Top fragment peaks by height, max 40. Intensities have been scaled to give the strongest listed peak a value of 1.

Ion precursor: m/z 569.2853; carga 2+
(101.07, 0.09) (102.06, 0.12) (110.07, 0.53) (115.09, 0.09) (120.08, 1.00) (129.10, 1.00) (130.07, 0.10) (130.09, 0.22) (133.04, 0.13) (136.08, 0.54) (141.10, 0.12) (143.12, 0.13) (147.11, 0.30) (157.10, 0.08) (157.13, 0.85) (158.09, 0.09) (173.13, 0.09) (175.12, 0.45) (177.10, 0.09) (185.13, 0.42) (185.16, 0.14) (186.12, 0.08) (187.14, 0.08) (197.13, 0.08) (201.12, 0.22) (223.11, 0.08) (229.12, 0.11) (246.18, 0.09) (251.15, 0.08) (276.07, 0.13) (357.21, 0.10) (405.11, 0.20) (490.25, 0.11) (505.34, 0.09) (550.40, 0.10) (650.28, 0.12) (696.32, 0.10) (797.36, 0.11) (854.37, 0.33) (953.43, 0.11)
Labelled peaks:
* 102.06 = imm E
* 120.08 = imm F
* 129.10 = y1-18
* 130.09 = y1-17
* 133.04 = imm C(cam)
* 147.11 = y1
* 157.10 = int. VG
* 157.13 = a2
* 185.13 = b2
* 201.12 = int. EV-28
* 229.12 = int. EV
* 246.18 = y2
* 276.07 = int. C[+57.0215]D
* 357.21 = y3-18
* 405.11 = int. C[+57.0215]DE
* 490.25 = y4
* 650.28 = y5
* 797.36 = y6
* 854.37 = y7
* 953.43 = y8
Possible peptides:
  ALVGFC[+57.0215]DEVK	99%
Modified residues: carbamidomethylation on C6
Calculated monoisotopic mass: 1136.5536 Da
Error: +2.2 ppm
Matched intensity: 65%
Source protein: Prosaposin (PSAP, P07602)
Measured neutral mass: 1136.556 Da
Order taken from the database: A1-L2, D7-E8

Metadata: The sample material stems from Homo sapiens. The fragments were produced by HCD.